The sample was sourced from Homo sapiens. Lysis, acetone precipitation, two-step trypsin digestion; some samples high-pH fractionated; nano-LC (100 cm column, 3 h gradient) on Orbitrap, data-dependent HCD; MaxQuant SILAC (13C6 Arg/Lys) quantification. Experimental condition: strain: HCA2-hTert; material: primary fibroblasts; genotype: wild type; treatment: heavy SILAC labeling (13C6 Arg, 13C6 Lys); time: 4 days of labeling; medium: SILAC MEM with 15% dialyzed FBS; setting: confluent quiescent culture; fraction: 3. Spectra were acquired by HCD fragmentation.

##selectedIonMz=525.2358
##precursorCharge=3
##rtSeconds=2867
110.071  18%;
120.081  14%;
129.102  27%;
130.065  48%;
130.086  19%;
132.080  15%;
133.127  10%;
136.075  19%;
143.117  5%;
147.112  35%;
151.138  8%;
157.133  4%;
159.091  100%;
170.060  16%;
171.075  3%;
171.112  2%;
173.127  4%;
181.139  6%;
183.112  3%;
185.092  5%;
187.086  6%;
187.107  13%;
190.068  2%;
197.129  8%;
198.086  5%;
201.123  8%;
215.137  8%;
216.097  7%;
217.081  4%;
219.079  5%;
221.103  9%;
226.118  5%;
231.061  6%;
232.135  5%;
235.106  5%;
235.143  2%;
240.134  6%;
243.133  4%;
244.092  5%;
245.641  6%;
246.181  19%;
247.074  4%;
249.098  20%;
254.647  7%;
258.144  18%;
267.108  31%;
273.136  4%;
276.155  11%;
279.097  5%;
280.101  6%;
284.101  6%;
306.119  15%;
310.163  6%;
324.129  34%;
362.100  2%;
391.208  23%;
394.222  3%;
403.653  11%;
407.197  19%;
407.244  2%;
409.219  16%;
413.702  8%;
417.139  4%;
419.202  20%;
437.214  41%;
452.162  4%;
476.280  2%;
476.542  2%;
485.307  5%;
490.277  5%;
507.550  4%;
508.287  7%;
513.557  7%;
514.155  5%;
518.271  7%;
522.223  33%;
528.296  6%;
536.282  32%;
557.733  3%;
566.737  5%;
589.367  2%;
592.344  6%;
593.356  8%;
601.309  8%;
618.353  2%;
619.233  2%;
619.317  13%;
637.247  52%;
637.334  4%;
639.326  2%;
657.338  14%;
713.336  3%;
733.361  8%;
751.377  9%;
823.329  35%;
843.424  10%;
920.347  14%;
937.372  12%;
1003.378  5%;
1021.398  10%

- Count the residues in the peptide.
  Its length is 13 residues.

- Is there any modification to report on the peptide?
  No reportable modification.

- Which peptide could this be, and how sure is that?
  - EHGIVTNWDDMEK - almost certain, 99%

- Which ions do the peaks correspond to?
  147.112: y1
276.155: y2
407.197: y3
522.223: y4
637.247: y5
823.329: y6
937.372: y7
267.108: b2
324.129: b3
437.214: b4
536.282: b5
637.334: b6
751.377: b7
129.102: y1-H2O
130.086: y1-NH3
258.144: y2-H2O
619.233: y5-H2O
403.653: y6-NH3 2+
920.347: y7-NH3
1021.398: y8-NH3
249.098: b2-H2O
306.119: b3-H2O
419.202: b4-H2O
518.271: b5-H2O
619.317: b6-H2O
310.163: b6-H2O 2+
733.361: b7-H2O
409.219: a4
508.287: a5
143.117: internal-GI-CO
171.112: internal-GI
173.127: internal-VT-CO
183.112: internal-VT-H2O
198.086: internal-TN-H2O
201.123: internal-VT
216.097: internal-TN
219.079: internal-DM-CO
231.061: internal-DD
247.074: internal-DM
362.100: internal-DDM
417.139: internal-WDD
110.071: imm. H
159.091: imm. W